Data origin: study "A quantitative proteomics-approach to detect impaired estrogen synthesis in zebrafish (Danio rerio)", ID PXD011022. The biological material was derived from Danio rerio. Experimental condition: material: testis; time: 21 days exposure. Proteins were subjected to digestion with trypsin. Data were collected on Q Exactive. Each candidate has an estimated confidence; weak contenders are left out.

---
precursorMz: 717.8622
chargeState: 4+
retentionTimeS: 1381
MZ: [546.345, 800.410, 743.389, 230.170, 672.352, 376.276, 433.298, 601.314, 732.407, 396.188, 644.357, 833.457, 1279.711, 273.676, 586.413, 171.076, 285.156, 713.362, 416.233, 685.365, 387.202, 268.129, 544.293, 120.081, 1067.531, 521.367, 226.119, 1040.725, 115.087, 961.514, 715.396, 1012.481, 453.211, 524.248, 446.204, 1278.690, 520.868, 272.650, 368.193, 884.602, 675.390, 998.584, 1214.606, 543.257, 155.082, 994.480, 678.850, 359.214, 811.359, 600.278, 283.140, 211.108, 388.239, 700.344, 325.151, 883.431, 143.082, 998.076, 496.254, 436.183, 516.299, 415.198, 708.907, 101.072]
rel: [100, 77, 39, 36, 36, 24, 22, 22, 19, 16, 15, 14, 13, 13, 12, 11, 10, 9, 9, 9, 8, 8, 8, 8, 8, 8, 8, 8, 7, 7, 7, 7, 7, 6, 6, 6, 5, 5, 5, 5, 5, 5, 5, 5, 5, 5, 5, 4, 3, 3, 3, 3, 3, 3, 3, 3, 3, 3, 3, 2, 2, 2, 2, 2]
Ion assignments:
376.28: y_1
433.30: y_2
546.35: y_3
273.68: y_3^2+
675.39: y_4
732.41: y_5
833.46: y_6
961.51: y_8
678.85: y_12^2+
416.23: b_2
544.29: b_3
601.31: b_4
672.35: b_5
743.39: b_6
800.41: b_7
1067.53: b_10
1214.61: b_11
388.24: a_2
516.30: a_3
644.36: a_5
715.40: a_6
713.36: p-H2O^4+
115.09: internal-AA-CO
143.08: internal-AA
155.08: internal-GP
171.08: internal-P(+15.99)G
211.11: internal-PP(+15.99)
226.12: internal-PQ
268.13: internal-GPP(+15.99)
283.14: internal-GPQ
325.15: internal-GPP(+15.99)G
396.19: internal-P(+15.99)GPQ
415.20: internal-PP(+15.99)GF
446.20: internal-P(+15.99)GFQ
453.21: internal-P(+15.99)GPQG
524.25: internal-P(+15.99)GPQGA
543.26: internal-PP(+15.99)GFQ
600.28: internal-PP(+15.99)GFQG
101.07: imm(Q)
120.08: imm(F)
230.17: tag ion
Rank 1: (+229.16)-GEQGAAGPP(+15.99)GFQGLP(+15.99)GPQGATGEP(+15.99)GK(+229.16) - medium